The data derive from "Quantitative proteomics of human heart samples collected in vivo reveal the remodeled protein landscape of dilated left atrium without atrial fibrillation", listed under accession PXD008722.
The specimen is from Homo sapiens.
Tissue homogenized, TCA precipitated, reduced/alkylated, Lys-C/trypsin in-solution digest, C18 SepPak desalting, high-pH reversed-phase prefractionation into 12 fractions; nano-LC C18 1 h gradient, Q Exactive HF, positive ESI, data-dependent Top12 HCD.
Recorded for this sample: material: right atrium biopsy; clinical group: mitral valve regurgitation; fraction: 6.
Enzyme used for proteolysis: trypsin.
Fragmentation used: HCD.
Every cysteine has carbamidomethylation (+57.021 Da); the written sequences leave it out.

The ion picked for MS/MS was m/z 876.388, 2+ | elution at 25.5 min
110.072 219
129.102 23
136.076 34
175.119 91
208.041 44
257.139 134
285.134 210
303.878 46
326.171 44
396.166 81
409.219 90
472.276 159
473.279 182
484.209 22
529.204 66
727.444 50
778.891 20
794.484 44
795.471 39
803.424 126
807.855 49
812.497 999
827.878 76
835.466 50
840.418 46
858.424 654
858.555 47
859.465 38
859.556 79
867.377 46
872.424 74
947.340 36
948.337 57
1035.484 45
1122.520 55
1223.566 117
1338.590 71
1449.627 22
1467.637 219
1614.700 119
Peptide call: HFEDTSYGYKDFSR
Estimated probability: 0.99
Not ruled out: -
Calculated mass: 1750.7587 Da; Matched intensity: 38%; Bond coverage: 9 of 13; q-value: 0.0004; Protein: Sestrin-1 (SESN1, Q9Y6P5); Location: 328-341; Neutral mass: 1750.761 Da; Stretches of unproven order: G8-D11, F12-S13
Labelled peaks:
110.072 219 imm(H)
129.102 23 none
136.076 34 imm(Y)
175.119 91 y1
208.041 44 none
257.139 134 a2
285.134 210 b2
303.878 46 none
326.171 44 none
396.166 81 b3-H2O
409.219 90 y3
472.276 159 none
473.279 182 none
484.209 22 none
529.204 66 b4
727.444 50 none
778.891 20 none
794.484 44 none
795.471 39 none
803.424 126 none
807.855 49 y13^2
812.497 999 none
827.878 76 none
835.466 50 none
840.418 46 none
858.424 654 none
858.555 47 none
859.465 38 none
859.556 79 none
867.377 46 prec-H2O^2
872.424 74 y7
947.340 36 none
948.337 57 none
1035.484 45 y8
1122.520 55 y9
1223.566 117 y10
1338.590 71 y11
1449.627 22 y12-H2O
1467.637 219 y12
1614.700 119 y13